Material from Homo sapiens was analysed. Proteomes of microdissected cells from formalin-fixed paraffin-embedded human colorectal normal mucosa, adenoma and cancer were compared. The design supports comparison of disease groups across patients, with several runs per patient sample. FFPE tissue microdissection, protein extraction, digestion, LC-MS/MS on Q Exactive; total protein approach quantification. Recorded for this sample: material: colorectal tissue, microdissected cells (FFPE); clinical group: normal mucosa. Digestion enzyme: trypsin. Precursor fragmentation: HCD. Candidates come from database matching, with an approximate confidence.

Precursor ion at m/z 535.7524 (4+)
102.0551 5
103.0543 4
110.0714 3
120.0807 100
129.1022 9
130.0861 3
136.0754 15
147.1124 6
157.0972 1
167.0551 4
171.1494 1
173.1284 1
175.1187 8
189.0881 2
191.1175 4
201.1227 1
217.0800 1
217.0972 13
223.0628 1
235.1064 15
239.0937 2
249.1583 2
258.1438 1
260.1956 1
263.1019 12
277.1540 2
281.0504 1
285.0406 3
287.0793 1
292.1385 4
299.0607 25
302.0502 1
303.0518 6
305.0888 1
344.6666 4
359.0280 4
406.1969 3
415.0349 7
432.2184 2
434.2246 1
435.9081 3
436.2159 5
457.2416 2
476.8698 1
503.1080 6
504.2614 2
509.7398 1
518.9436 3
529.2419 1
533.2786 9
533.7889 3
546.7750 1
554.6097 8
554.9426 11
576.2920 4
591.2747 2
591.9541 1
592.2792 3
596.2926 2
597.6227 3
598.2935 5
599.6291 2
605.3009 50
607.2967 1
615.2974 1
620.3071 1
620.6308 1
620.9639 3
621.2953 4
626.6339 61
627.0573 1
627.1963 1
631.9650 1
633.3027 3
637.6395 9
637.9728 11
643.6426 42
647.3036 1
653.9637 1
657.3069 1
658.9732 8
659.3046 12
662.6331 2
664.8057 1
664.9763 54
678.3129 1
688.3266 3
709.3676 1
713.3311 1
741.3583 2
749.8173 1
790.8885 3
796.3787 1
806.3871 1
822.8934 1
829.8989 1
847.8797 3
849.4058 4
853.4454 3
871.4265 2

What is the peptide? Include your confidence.
FDSEYERM(+15.99)GRGPGPLQER
Confidence in the match: 98%

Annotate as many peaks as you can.
m/z 120.0807: imm(F)
m/z 626.6339: y16(3+)
m/z 664.9763: y17(3+)
m/z 136.0754: imm(Y)
m/z 235.1064: a2
m/z 263.1019: b2
m/z 554.9426: y14(3+) iso1
m/z 175.1187: y1
m/z 554.6097: y14(3+)
m/z 102.0551: imm(E)
m/z 597.6227: y15(3+)
m/z 853.4454: y8
m/z 533.7889: y10(2+)
m/z 457.2416: y12(3+)
m/z 432.2184: y3
m/z 741.3583: y13-NH3(2+)
m/z 189.0881: int. SE-CO
m/z 217.0800: int. SE
m/z 749.8173: b13(2+)
m/z 822.8934: y14-NH3(2+)

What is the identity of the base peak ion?
m/z 120.0807 represents imm(F), namely the immonium ion of phenylalanine.

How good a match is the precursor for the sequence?
The mass error is +0.1 ppm, as the calculated m/z is 535.7524.

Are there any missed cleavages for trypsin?
No cut occurred after R7 and R10, so the count is 2.